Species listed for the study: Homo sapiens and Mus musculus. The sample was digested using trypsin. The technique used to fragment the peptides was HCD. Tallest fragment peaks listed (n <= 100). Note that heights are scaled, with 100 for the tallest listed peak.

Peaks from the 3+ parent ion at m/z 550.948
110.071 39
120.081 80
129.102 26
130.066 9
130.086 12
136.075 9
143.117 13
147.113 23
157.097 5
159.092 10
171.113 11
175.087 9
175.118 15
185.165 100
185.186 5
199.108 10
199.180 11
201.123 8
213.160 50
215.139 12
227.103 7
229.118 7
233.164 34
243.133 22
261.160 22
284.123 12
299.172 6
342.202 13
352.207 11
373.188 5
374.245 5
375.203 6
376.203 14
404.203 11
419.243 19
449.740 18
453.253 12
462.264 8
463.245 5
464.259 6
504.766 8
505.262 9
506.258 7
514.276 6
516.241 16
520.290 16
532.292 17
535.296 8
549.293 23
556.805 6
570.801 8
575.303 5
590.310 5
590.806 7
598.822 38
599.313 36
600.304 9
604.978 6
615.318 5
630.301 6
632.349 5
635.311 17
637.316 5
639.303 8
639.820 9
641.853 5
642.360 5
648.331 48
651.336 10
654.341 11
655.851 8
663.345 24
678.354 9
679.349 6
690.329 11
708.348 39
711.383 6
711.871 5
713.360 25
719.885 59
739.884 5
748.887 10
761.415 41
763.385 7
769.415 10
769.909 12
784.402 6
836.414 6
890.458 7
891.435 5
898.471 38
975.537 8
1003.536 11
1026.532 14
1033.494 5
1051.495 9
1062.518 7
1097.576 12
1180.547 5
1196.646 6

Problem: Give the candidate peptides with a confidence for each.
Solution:
1. FILPEGASQGMTPFR [99%]

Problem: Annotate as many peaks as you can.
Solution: 120.081 (Imm-F), 708.348 (y6), 233.164 (a2), 261.160 (b2), 419.243 (y3), 520.290 (y4), 175.118 (y1), 690.329 (y6-H2O), 651.336 (y5), 1051.495 (y10), 639.303 (y12++), 630.301 (y12-H2O++), 836.414 (y7), 374.245 (b3), 1180.547 (y11), 1033.494 (y10-H2O)
Apparently also in the isolation window: LVLEVAQHLGESTVR [z=3] - 213.160 (b2), 648.331 (y6), 761.415 (y7), 898.471 (y8), 1026.532 (y9), 1097.576 (y10), 1196.646 (y11)